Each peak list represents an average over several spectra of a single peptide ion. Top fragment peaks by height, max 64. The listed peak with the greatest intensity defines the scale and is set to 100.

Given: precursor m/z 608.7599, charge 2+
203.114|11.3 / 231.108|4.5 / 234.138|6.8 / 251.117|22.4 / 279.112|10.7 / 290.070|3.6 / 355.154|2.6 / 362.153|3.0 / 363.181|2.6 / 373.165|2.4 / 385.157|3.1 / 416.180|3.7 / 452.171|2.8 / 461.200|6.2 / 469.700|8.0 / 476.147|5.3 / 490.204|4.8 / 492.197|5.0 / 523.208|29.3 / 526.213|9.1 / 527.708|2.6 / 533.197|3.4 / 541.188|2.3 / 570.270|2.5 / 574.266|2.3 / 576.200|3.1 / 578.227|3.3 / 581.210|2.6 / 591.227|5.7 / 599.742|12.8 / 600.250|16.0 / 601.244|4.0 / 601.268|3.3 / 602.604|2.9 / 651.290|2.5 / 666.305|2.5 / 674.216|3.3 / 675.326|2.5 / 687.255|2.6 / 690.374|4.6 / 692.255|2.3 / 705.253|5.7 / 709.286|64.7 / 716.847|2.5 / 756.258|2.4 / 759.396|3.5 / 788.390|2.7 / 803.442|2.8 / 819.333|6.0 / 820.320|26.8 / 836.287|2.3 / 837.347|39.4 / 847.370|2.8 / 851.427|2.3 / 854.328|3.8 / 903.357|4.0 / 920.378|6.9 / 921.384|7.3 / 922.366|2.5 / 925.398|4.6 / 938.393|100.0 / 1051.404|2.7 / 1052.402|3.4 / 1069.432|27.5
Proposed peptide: FMTQWC[+57.0215]ESK (0.99)
Modified residues: carbamidomethylation on C6; Explained intensity: 77%; Cleavages seen: 7 of 8; Order not shown by the fragments: S8-K9
Fragment matches:
m/z 938.393: y7
m/z 709.286: y5
m/z 837.347: y6
m/z 523.208: y4
m/z 1069.432: y8
m/z 820.320: y6-NH3
m/z 251.117: a2
m/z 600.250: prec-NH3++
m/z 599.742: prec-H2O++
m/z 279.112: b2
m/z 526.213: y8-H2O++
m/z 469.700: y7++
m/z 921.384: y7-NH3
m/z 920.378: y7-H2O
m/z 234.138: y2
m/z 461.200: y7-NH3++
m/z 819.333: y6-H2O
m/z 476.147: int. WC[+57.0215]E
m/z 490.204: b4-H2O
m/z 854.328: b6
m/z 1052.402: b8-H2O
m/z 362.153: b3-H2O
m/z 1051.404: y8-H2O
m/z 355.154: y5++
m/z 363.181: y3
m/z 692.255: y5-NH3

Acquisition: The sample was taken from Zea mays. Fragmentation method: CID.